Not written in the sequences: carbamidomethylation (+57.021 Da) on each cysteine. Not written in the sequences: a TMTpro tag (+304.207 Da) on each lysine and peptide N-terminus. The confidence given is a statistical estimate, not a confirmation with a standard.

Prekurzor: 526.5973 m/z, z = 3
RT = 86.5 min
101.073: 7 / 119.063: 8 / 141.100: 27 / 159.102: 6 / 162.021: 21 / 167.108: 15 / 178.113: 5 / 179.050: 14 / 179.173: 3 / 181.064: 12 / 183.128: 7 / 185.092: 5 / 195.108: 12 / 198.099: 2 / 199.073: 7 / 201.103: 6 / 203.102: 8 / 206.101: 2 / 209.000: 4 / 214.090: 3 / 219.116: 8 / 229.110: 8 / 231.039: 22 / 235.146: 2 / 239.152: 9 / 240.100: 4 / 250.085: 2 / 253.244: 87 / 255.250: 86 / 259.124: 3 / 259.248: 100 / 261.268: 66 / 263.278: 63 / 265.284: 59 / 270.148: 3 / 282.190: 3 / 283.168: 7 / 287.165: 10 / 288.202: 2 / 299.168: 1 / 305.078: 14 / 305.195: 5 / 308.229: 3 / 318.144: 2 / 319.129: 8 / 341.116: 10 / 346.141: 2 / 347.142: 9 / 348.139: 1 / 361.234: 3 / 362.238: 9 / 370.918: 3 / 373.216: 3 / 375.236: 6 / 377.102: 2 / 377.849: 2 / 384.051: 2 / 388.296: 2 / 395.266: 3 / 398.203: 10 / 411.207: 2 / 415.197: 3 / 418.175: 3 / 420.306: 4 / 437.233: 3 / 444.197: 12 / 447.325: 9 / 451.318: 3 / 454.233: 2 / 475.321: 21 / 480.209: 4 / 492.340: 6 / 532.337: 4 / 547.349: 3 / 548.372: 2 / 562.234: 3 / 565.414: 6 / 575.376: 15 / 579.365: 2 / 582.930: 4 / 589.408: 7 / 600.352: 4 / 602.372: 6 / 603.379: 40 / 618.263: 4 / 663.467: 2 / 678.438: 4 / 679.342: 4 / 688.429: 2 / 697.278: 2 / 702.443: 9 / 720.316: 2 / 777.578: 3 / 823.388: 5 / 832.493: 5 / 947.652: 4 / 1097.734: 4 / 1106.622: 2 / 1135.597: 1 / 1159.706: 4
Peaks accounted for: 179.05 (y1 +C), 250.09 (y2 +A), 347.14 (y3 +P), 444.20 (y4 +P), 362.24 (b1 +G), 475.32 (b2 +L), 603.38 (b3 +Q), 702.44 (b4 +V), 447.33 (a2), 575.38 (a3)
Peptide: GLQVESSEPPAC (strong, 90%)
Molecular formula: C60[13C]7H109N15[15N]2O24S
Monoisotopic mass: 1576.7728 Da
Mass error: -1.7 ppm
Explained intensity: 13%
Bond coverage: 8 of 11
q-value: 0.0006
Measured neutral mass: 1576.770 Da

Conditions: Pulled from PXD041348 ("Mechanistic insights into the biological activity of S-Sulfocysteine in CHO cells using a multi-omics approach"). Taxonomy: Cricetulus griseus. Digest: trypsin. Mass spectrometer: timsTOF Pro.